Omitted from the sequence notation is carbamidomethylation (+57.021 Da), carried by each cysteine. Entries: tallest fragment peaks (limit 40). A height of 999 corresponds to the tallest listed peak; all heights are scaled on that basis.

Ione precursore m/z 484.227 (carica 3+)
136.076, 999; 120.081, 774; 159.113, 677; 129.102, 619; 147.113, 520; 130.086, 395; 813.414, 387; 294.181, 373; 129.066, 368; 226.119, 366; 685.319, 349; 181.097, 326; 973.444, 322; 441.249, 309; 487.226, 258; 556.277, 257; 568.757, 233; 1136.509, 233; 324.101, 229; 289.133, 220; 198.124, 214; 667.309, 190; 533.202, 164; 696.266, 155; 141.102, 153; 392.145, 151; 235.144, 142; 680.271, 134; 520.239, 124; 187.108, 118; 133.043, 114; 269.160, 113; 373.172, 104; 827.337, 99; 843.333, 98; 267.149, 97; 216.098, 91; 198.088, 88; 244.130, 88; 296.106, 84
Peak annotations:
imm. F 120.081
b2 129.066
y1-H2O 129.102
y1-NH3 130.086
imm. C(cam) 133.043
imm. Y 136.076
y1 147.113
int SV-CO 159.113
int SV 187.108
b3-H2O 198.088
b3 216.098
int GSV-H2O 226.119
int GSV 244.130
int CK 289.133
y2 294.181
int YC-CO 296.106
int YC 324.101
int KED 373.172
int EDF 392.145
y3 441.249
y7²⁺ 487.226
int KEDF 520.239
int CKED 533.202
y4 556.277
y8²⁺ 568.757
y5-H2O 667.309
y5 685.319
y6 813.414
y7 973.444
y8 1136.509
Possible identities:
1. AGSVYCKEDFFK [99%]
Modified residues: only the fixed ones
Theoretical neutral mass: 1449.6599 Da
Matched intensity: 86%
Bond coverage: 10 of 11
Precursor neutral mass: 1449.659 Da
Order taken from the database: A1-G2

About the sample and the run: Conditions of this sample: run type: standard. For these spectra the fragmentation method was HCD. These are synthetic peptides, not a digest.